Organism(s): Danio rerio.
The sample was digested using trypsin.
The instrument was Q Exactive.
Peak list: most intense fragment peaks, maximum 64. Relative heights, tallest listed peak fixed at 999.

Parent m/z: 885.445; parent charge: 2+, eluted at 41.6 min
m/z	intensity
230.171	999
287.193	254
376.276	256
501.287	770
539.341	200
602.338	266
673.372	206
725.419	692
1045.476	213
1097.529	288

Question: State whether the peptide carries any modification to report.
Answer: Yes, it has a TMT 6/10/11-plex tag on the N-terminus, carbamidomethylation on C7 and a TMT 6/10/11-plex tag on K11.

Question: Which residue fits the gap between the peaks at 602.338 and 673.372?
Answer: The peaks are 71.034 apart, matching alanine (A) with residue mass 71.037.

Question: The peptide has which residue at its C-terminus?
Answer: Lysine (K)

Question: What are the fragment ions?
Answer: 376.28 y1, 539.34 y2, 725.42 y3, 1097.53 y6, 287.19 b1, 501.29 b3, 602.34 b4, 673.37 b5, 1045.48 b8, 230.17 intact tag

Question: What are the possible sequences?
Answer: [+229.1629]-GVDTAPC[+57.0215]DWYK[+229.1629] (near certain)

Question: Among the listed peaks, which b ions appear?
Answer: b1, b3, b4, b5 and b8.

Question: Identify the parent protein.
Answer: Cytochrome c oxidase subunit (cox6b1, Q6DH63), residues 48 to 58.

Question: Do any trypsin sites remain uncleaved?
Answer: None.